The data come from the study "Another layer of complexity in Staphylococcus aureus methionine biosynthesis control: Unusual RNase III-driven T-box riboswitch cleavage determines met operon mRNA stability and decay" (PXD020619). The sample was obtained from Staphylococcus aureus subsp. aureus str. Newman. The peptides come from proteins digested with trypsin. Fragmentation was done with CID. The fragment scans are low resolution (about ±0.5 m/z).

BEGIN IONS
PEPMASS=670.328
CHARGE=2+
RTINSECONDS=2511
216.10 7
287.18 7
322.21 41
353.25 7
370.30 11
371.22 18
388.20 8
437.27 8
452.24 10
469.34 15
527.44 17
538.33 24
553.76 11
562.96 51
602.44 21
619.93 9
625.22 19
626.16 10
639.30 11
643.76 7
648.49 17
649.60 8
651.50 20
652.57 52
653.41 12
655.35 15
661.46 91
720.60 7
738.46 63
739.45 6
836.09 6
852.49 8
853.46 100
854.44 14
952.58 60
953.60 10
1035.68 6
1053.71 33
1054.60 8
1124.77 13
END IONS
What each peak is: y2+ +HR[+10.0083] (322.21), y3+ +D (437.27), y4+ +T (538.33), y5+ +L (651.50), y6+ +S (738.46), y7+ +D (853.46), y8+ +V (952.58), y9+ +T (1053.71), y9++ (527.44), y10+ +A (1124.77), y10++ (562.96), y11++ +N (619.93), b2+ +TN (216.10), b3+ +A (287.18), b4+ +T (388.20), b6+ +VD (602.44), y6-H2O+ (720.60), y9-H2O+ (1035.68), b4-H2O+ (370.30), b4-NH3+ (371.22), b5-H2O+ (469.34), precursor-H2O++ (661.46), y6+ M+1 (739.45), y7+ M+1 (854.44), y8+ M+1 (953.60), y9+ M+1 (1054.60)
Likeliest peptide: TNATVDSLTDHR[+10.0083]
Confidence: 0.99
Mods: a heavy SILAC label on R12; Share of listed intensity explained: 77%; Cleavages seen: 10 of 11; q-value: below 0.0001; Protein: 3-phosphoshikimate 1-carboxyvinyltransferase (aroA, A6QH15); Protein positions: 379-390; Neutral mass: 1338.641 Da; Order not fixed by the main ion series: H11-R12